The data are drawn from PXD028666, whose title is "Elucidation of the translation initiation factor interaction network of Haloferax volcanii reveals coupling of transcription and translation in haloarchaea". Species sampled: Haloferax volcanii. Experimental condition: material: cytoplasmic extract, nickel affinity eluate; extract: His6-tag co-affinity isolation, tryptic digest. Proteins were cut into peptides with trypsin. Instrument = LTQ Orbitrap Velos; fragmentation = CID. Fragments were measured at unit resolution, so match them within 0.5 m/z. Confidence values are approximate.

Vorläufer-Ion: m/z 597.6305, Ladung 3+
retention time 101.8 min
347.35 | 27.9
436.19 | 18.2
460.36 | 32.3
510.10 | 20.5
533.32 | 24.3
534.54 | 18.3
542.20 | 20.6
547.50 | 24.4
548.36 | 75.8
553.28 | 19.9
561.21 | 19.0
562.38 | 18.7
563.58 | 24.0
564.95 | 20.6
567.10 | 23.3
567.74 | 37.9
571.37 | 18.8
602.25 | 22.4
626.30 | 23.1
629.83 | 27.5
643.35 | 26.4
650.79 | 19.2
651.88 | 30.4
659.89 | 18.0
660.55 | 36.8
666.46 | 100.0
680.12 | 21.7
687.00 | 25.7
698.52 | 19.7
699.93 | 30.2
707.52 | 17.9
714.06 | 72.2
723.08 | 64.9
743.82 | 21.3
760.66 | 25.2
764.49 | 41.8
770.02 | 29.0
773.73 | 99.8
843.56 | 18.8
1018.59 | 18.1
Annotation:
347.35 y3
460.36 y4
510.10 b9 2+
602.25 b11 2+
660.55 y6
666.46 b12 2+
714.06 b13-H2O 2+
723.08 b13 2+
760.66 b7
764.49 b14-H2O 2+
773.73 y7 or b14 2+
1018.59 b9
Top candidate: HSIMAGYEELAELTAR
Estimated probability: 90%
PTMs: none | Elemental formula: C77H123N21O26S | Calculated monoisotopic mass: 1789.8669 Da | Precursor mass error: +1.6 ppm | Intensity explained: 45% | Bonds covered: 6 of 15 | From protein: tRNA 2-thiolation protein NcsA (ncsA, D4GSH6) | Protein positions: 269-284 | Organism: Haloferax volcanii | Residues the ladder does not order: H1-Y7, T14-R16